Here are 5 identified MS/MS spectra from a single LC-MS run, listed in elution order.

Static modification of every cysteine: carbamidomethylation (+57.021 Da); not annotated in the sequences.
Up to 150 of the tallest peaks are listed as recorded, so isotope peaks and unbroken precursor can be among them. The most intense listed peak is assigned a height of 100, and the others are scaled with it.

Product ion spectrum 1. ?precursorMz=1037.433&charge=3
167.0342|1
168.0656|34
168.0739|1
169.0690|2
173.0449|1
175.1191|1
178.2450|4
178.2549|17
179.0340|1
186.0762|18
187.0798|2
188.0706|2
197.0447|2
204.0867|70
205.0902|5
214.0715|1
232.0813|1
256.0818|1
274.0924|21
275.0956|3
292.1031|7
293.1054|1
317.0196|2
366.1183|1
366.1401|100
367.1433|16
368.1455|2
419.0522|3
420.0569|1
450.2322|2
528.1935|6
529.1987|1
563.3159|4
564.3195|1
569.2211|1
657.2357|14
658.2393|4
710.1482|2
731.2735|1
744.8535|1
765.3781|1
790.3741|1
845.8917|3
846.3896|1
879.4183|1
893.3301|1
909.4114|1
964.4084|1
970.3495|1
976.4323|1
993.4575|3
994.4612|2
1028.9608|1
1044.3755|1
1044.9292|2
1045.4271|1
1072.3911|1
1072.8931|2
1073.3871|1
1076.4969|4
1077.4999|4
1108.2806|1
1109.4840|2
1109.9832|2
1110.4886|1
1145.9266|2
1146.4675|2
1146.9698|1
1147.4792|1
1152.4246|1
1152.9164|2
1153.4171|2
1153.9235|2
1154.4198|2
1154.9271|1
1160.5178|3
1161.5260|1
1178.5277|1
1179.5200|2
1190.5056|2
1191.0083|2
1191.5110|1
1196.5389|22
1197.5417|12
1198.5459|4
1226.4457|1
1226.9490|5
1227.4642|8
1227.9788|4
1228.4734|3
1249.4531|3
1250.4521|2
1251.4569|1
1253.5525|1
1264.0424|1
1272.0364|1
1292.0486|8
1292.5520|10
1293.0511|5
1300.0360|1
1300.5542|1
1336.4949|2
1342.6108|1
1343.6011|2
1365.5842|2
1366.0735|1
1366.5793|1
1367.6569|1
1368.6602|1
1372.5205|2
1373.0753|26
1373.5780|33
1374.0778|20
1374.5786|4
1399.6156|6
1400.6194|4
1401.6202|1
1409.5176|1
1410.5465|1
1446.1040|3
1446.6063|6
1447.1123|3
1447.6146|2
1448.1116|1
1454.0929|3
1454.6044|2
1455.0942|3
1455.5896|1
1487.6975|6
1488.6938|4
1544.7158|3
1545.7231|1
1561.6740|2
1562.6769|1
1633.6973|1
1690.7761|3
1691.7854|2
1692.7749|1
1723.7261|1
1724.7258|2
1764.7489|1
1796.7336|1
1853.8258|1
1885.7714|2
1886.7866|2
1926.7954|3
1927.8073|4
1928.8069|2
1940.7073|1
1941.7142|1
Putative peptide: YKNNSDISSTR carrying about 1826 Da of N-glycan of unsettled composition
Match confidence: 0.90
Other candidates: none
Labelled peaks: 450.23 = y4 | 563.32 = y5 | 879.42 = y8 | 993.46 = y9 | 168.07 = ox HexNAc-2H2O | 186.08 = ox HexNAc-H2O | 204.09 = ox HexNAc | 366.14 = ox HexHexNAc | 528.19 = ox Hex2HexNAc | 845.89 = Y2++ | 1487.70 = Y1 | 1690.78 = Y2 | 169.07 = ox HexNAc-2H2O 13C | 187.08 = ox HexNAc-H2O 13C | 205.09 = ox HexNAc 13C | 367.14 = ox HexHexNAc 13C | 368.15 = ox HexHexNAc 13C2 | 529.20 = ox Hex2HexNAc 13C | 564.32 = y5 13C | 846.39 = Y2++ 13C | 994.46 = y9 13C | 1488.69 = Y1 13C | 1691.79 = Y2 13C | 1692.77 = Y2 13C2

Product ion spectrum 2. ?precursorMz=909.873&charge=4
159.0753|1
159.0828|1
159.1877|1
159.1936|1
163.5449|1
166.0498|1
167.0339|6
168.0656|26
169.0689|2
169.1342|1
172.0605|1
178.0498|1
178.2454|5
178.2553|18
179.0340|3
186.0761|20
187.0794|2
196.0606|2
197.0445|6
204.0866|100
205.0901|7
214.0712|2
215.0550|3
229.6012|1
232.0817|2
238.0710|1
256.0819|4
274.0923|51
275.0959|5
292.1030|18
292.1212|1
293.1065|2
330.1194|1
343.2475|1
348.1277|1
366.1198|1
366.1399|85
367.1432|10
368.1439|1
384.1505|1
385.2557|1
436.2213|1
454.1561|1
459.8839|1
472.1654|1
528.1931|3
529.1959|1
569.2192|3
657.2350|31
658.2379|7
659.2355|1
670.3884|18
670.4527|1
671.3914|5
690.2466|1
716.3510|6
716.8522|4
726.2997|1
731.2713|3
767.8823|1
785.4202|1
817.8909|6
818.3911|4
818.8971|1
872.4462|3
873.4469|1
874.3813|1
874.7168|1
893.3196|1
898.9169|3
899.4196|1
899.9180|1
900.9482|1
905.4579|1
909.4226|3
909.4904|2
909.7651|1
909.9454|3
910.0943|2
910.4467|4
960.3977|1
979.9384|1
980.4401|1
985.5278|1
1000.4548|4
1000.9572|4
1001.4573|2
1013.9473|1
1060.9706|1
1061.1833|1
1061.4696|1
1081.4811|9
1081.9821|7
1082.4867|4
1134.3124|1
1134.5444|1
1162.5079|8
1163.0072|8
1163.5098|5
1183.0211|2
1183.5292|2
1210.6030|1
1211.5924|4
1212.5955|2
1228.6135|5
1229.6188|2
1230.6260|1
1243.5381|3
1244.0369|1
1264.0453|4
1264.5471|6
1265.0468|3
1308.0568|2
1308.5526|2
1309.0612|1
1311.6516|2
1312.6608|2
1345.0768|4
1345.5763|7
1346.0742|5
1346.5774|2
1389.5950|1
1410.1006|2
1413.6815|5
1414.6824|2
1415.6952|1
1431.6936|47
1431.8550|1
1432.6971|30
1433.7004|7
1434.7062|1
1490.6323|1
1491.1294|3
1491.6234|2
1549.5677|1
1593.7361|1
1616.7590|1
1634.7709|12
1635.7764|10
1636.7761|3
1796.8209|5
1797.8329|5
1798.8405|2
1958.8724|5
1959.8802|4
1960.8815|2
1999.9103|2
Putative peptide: EN[Glycan:HexNAc5Hex5NeuAc2]ISDPTSPLR
Match confidence: 0.90
Other candidates: none
Mods: an N-glycan of composition HexNAc5Hex5NeuAc2 on N2
Elemental formula: C143H234N22O86
Cleavages seen: 4 of 10
Residues whose order the peaks leave open: E1-I3, P6-S8, P9-R11
Labelled peaks: 385.26 = y3 | 670.39 = y6 | 785.42 = y7 | 872.45 = y8 | 168.07 = ox HexNAc-2H2O | 186.08 = ox HexNAc-H2O | 204.09 = ox HexNAc | 274.09 = ox NeuAc-H2O | 292.10 = ox NeuAc | 366.14 = ox HexHexNAc | 528.19 = ox Hex2HexNAc | 657.24 = ox HexHexNAcNeuAc | 716.35 = Y1++ | 817.89 = Y2++ | 898.92 = Y3++ | 979.94 = Y4++ | 1228.61 = Y0 | 1431.69 = Y1 | 1634.77 = Y2 | 1796.82 = Y3 | 1958.87 = Y4 | 169.07 = ox HexNAc-2H2O 13C | 187.08 = ox HexNAc-H2O 13C | 205.09 = ox HexNAc 13C | 275.10 = ox NeuAc-H2O 13C | 293.11 = ox NeuAc 13C | 367.14 = ox HexHexNAc 13C | 368.14 = ox HexHexNAc 13C2 | 529.20 = ox Hex2HexNAc 13C | 658.24 = ox HexHexNAcNeuAc 13C | 659.24 = ox HexHexNAcNeuAc 13C2 | 671.39 = y6 13C | 716.85 = Y1++ 13C | 818.39 = Y2++ 13C | 818.90 = Y2++ 13C2 | 873.45 = y8 13C | 899.42 = Y3++ 13C | 899.92 = Y3++ 13C2 | 980.44 = Y4++ 13C | 1229.62 = Y0 13C | 1230.63 = Y0 13C2 | 1432.70 = Y1 13C | 1433.70 = Y1 13C2 | 1434.71 = Y1 13C3 | 1635.78 = Y2 13C | 1636.78 = Y2 13C2 | 1797.83 = Y3 13C | 1798.84 = Y3 13C2 | 1959.88 = Y4 13C | 1960.88 = Y4 13C2

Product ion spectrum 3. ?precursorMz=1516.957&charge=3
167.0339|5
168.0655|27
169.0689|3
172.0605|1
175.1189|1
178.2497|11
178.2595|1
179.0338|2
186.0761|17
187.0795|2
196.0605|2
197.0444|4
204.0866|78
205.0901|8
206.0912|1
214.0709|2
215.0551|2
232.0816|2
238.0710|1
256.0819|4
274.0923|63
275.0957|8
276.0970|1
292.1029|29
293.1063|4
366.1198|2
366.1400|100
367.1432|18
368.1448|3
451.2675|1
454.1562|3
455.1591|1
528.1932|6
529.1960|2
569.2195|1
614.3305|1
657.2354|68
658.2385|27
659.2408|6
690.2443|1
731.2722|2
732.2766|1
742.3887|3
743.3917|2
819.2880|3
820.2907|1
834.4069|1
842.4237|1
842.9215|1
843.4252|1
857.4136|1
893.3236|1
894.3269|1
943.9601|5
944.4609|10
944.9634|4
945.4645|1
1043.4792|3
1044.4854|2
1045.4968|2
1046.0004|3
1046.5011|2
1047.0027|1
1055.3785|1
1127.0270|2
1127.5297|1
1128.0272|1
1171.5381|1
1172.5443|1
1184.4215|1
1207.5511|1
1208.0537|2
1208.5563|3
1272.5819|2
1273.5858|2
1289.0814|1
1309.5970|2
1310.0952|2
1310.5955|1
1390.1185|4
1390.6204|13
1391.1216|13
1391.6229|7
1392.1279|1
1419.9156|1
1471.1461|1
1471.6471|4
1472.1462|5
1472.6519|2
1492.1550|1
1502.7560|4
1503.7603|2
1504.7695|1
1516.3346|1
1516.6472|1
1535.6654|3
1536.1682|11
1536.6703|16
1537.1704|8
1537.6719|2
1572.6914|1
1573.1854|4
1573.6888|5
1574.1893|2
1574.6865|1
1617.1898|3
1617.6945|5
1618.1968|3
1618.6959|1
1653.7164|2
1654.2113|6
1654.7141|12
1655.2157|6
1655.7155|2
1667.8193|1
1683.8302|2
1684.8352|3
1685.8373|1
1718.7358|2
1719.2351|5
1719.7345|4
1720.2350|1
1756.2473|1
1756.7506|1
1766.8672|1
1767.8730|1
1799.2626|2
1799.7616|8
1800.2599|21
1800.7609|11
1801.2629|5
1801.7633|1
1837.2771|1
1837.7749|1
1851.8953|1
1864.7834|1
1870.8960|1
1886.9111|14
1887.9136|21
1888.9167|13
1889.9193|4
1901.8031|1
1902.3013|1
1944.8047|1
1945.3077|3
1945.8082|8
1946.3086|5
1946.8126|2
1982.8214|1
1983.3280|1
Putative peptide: LANLTQGEDQYYLR carrying about 2864 Da of N-glycan of unsettled composition, taking the precursor as the M+1 isotope peak
Match confidence: 0.90
Other candidates: none
Labelled peaks: 175.12 = y1 | 614.33 = y4 | 742.39 = y5 | 1043.48 = y8 | 1272.58 = y10 | 168.07 = ox HexNAc-2H2O | 186.08 = ox HexNAc-H2O | 204.09 = ox HexNAc | 366.14 = ox HexHexNAc | 528.19 = ox Hex2HexNAc | 943.96 = Y1++ | 1045.50 = Y2++ | 1207.55 = Y4++ | 1683.83 = Y0 | 1886.91 = Y1 | 169.07 = ox HexNAc-2H2O 13C | 187.08 = ox HexNAc-H2O 13C | 205.09 = ox HexNAc 13C | 206.09 = ox HexNAc 13C2 | 367.14 = ox HexHexNAc 13C | 368.14 = ox HexHexNAc 13C2 | 529.20 = ox Hex2HexNAc 13C | 743.39 = y5 13C | 1044.49 = y8 13C | 1046.00 = Y2++ 13C | 1046.50 = Y2++ 13C2 | 1047.00 = Y2++ 13C3 | 1208.05 = Y4++ 13C | 1208.56 = Y4++ 13C2 | 1273.59 = y10 13C | 1684.84 = Y0 13C | 1685.84 = Y0 13C2 | 1887.91 = Y1 13C | 1888.92 = Y1 13C2 | 1889.92 = Y1 13C3

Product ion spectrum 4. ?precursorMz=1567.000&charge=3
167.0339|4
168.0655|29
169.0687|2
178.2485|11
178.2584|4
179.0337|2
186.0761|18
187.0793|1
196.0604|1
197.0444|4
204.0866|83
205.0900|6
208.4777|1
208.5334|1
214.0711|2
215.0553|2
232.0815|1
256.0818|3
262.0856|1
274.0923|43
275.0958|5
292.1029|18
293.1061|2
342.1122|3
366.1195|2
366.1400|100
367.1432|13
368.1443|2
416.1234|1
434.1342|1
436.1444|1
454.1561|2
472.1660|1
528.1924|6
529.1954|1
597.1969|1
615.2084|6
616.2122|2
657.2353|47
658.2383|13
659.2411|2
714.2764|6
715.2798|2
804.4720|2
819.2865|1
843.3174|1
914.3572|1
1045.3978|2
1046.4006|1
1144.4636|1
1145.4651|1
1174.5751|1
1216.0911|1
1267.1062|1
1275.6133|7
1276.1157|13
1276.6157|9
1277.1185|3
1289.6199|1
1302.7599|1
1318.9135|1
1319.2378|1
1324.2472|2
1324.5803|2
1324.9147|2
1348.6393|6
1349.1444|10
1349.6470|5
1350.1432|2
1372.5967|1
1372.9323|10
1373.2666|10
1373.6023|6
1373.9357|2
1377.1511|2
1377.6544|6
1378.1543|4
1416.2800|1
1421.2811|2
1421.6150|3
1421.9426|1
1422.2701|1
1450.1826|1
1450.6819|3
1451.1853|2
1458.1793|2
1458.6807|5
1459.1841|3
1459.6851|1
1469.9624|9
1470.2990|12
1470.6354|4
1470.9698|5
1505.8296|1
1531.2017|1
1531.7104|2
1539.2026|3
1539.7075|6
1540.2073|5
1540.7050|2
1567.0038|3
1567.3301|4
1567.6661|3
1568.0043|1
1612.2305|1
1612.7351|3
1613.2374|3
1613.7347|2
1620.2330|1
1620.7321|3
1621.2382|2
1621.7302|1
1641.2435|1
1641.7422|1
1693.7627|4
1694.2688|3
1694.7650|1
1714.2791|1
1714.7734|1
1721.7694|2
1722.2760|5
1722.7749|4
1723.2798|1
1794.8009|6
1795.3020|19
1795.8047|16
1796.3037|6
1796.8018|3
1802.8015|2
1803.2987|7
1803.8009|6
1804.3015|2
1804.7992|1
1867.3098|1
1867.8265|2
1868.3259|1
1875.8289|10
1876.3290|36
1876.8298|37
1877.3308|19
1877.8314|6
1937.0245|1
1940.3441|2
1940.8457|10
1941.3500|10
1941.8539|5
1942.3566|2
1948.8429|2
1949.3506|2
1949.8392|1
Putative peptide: LAGKPTHVN[Glycan:HexNAc4Hex5Fuc1NeuAc2]VSVVMAEVDGTCY selected as M+1
Match confidence: 0.90
Other candidates: none
Mods: an N-glycan of composition HexNAc4Hex5Fuc1NeuAc2 on N9
Elemental formula: C191H309N33O98S2
Cleavages seen: 8 of 21
Residues whose order the peaks leave open: L1-V8, N9-V12, D18-T20, C21-Y22
Labelled peaks: 342.11 = y2 | 615.21 = y5 | 714.28 = y6 | 843.32 = y7 | 914.36 = y8 | 1045.40 = y9 | 1144.46 = y10 | 804.47 = b8 | 597.20 = y5-H2O | 168.07 = ox HexNAc-2H2O | 186.08 = ox HexNAc-H2O | 204.09 = ox HexNAc | 274.09 = ox NeuAc-H2O | 292.10 = ox NeuAc | 366.14 = ox HexHexNAc | 528.19 = ox Hex2HexNAc | 657.24 = ox HexHexNAcNeuAc | 1275.61 = Y1++ | 1348.64 = Y1+Fuc++ | 1377.15 = Y2++ | 1450.18 = Y2+Fuc++ | 1458.18 = Y3++ | 1539.20 = Y4++ | 1620.23 = Y5++ | 262.09 = internal TC | 434.13 = internal DGTC | 169.07 = ox HexNAc-2H2O 13C | 187.08 = ox HexNAc-H2O 13C | 205.09 = ox HexNAc 13C | 275.10 = ox NeuAc-H2O 13C | 293.11 = ox NeuAc 13C | 367.14 = ox HexHexNAc 13C | 368.14 = ox HexHexNAc 13C2 | 529.20 = ox Hex2HexNAc 13C | 616.21 = y5 13C | 658.24 = ox HexHexNAcNeuAc 13C | 659.24 = ox HexHexNAcNeuAc 13C2 | 715.28 = y6 13C | 1046.40 = y9 13C | 1145.47 = y10 13C | 1276.12 = Y1++ 13C | 1276.62 = Y1++ 13C2 | 1277.12 = Y1++ 13C3 | 1349.14 = Y1+Fuc++ 13C | 1349.65 = Y1+Fuc++ 13C2 | 1350.14 = Y1+Fuc++ 13C3 | 1377.65 = Y2++ 13C | 1378.15 = Y2++ 13C2 | 1450.68 = Y2+Fuc++ 13C | 1451.19 = Y2+Fuc++ 13C2 | 1458.68 = Y3++ 13C | 1459.18 = Y3++ 13C2 | 1459.69 = Y3++ 13C3 | 1539.71 = Y4++ 13C | 1540.21 = Y4++ 13C2 | 1540.71 = Y4++ 13C3 | 1620.73 = Y5++ 13C | 1621.24 = Y5++ 13C2 | 1621.73 = Y5++ 13C3

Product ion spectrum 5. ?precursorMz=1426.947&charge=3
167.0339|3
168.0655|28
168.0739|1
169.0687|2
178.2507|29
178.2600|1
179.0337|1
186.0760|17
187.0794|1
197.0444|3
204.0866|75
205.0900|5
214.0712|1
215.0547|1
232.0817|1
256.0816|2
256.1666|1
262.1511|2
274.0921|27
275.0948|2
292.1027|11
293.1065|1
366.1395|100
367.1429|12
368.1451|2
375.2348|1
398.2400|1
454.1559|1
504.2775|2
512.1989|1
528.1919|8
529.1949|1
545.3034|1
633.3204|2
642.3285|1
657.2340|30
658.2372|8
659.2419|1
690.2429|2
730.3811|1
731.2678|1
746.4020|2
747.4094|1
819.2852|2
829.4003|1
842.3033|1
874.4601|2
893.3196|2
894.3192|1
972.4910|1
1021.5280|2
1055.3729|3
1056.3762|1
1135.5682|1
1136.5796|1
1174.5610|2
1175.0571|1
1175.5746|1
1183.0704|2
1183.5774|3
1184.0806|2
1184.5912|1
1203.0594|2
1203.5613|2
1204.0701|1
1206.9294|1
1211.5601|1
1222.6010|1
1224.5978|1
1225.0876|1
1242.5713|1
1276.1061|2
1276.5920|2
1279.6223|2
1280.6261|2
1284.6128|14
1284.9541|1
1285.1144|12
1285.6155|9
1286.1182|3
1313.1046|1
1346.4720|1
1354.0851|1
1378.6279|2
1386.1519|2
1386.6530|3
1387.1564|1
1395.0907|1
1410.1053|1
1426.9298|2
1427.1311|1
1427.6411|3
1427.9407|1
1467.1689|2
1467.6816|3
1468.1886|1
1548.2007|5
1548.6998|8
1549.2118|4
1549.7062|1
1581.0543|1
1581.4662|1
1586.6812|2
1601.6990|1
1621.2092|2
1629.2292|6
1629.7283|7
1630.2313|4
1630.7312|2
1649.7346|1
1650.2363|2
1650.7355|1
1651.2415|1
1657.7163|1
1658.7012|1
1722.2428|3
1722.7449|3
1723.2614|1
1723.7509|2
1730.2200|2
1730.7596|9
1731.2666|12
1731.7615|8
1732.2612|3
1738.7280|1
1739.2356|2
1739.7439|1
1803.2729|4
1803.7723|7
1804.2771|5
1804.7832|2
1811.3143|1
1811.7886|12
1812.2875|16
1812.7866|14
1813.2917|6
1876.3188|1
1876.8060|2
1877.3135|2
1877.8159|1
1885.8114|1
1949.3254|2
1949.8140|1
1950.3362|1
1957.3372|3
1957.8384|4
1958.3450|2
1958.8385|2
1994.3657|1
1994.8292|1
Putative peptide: AALAAFNAQNN[Glycan:HexNAc4Hex5NeuAc1]GSNFQLEEISR
Match confidence: 0.90
Other candidates: none
Mods: an N-glycan of composition HexNAc4Hex5NeuAc1 on N11
Elemental formula: C174H276N36O88
Cleavages seen: 10 of 21
Residues whose order the peaks leave open: A1-A5, F6-N11, G12-S13, S21-R22
Labelled peaks: 262.15 = y2 | 375.23 = y3 | 504.28 = y4 | 633.32 = y5 | 746.40 = y6 | 874.46 = y7 | 1021.53 = y8 | 1135.57 = y9 | 1279.62 = y11 | 398.24 = b5 | 168.07 = ox HexNAc-2H2O | 186.08 = ox HexNAc-H2O | 204.09 = ox HexNAc | 274.09 = ox NeuAc-H2O | 292.10 = ox NeuAc | 366.14 = ox HexHexNAc | 528.19 = ox Hex2HexNAc | 657.23 = ox HexHexNAcNeuAc | 1183.07 = Y0++ | 1284.61 = Y1++ | 1386.15 = Y2++ | 1467.17 = Y3++ | 1548.20 = Y4++ | 1629.23 = Y5++ | 256.17 = internal ALA | 169.07 = ox HexNAc-2H2O 13C | 187.08 = ox HexNAc-H2O 13C | 205.09 = ox HexNAc 13C | 275.09 = ox NeuAc-H2O 13C | 293.11 = ox NeuAc 13C | 367.14 = ox HexHexNAc 13C | 368.15 = ox HexHexNAc 13C2 | 529.19 = ox Hex2HexNAc 13C | 658.24 = ox HexHexNAcNeuAc 13C | 659.24 = ox HexHexNAcNeuAc 13C2 | 747.41 = y6 13C | 1136.58 = y9 13C | 1183.58 = Y0++ 13C | 1184.08 = Y0++ 13C2 | 1184.59 = Y0++ 13C3 | 1280.63 = y11 13C | 1285.11 = Y1++ 13C | 1285.62 = Y1++ 13C2 | 1286.12 = Y1++ 13C3 | 1386.65 = Y2++ 13C | 1387.16 = Y2++ 13C2 | 1467.68 = Y3++ 13C | 1468.19 = Y3++ 13C2 | 1548.70 = Y4++ 13C | 1549.21 = Y4++ 13C2 | 1549.71 = Y4++ 13C3 | 1629.73 = Y5++ 13C | 1630.23 = Y5++ 13C2 | 1630.73 = Y5++ 13C3

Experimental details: Taxon: Homo sapiens. Conditions of this sample: material: blood plasma IgG; clinical group: healthy control. Digested with trypsin. Instrument: Orbitrap Fusion Lumos; fragmentation: HCD.